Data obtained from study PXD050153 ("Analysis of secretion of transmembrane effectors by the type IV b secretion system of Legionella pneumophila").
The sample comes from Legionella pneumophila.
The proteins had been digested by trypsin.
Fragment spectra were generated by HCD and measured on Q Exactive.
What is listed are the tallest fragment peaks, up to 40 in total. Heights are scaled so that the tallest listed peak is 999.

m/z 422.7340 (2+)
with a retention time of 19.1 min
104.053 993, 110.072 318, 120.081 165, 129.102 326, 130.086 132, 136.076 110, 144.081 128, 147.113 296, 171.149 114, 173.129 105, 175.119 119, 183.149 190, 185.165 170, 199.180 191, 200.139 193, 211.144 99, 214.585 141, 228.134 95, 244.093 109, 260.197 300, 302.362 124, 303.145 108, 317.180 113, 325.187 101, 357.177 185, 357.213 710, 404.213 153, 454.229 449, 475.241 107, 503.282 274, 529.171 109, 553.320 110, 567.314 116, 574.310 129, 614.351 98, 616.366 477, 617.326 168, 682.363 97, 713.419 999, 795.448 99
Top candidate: MPLNEIK
Assignment confidence: almost certain
Mods: none; Calculated mass: 843.4524 Da; Precursor mass error: +1.2 ppm; Measured neutral mass: 843.453 Da; Stretches of unproven order: N4-E5
What each peak is: 104.053 [M immonium], 129.102 [y1-18], 130.086 [y1-17], 147.113 [y1], 183.149 [internal-PL-28], 200.139 [internal-LN-28], 211.144 [internal-PL], 228.134 [internal-LN], 244.093 [internal-NE], 260.197 [y2], 325.187 [internal-PLN], 357.177 [internal-LNE], 357.213 [y6^2], 454.229 [internal-PLNE], 503.282 [y4], 567.314 [internal-PLNEI], 616.366 [y5], 713.419 [y6]